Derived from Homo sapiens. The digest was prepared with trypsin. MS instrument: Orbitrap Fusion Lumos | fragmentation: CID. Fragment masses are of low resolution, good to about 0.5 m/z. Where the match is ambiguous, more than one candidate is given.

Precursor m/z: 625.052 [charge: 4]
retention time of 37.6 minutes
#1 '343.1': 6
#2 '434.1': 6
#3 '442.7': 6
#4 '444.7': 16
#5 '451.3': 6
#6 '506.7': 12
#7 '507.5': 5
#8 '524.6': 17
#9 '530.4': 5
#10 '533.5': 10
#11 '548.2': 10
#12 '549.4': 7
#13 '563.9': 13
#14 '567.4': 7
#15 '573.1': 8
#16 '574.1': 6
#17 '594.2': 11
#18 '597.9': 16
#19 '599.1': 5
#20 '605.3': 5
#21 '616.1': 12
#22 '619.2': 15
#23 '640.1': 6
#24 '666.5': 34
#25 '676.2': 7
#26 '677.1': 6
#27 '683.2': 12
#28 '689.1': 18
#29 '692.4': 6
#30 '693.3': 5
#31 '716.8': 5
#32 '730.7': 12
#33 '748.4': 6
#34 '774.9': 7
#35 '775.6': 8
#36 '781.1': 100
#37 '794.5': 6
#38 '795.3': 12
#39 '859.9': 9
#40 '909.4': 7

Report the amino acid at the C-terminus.
That is lysine (K).

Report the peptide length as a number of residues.
The peptide is 14 residues long.

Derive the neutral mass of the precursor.
The expression (m/z − 1.00728) × 4 evaluates to 2496.179 Da.

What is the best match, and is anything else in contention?
(+304.21)-EC(+57.02)WEQEHEEREAEK(+304.21) (99%)

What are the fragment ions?
- b9++, 781.1
- y8++, 666.5
- y13+++, 689.1
- y8+++, 444.7
- y7++, 597.9
- y9++, 730.7
- y10++, 795.3
- b2+, 594.2
- y6++, 533.5
- b4+, 909.4
- y1+, 451.3
- b8++, 716.8

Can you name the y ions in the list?
y1, y6, y7, y8, y9, y10 and y13.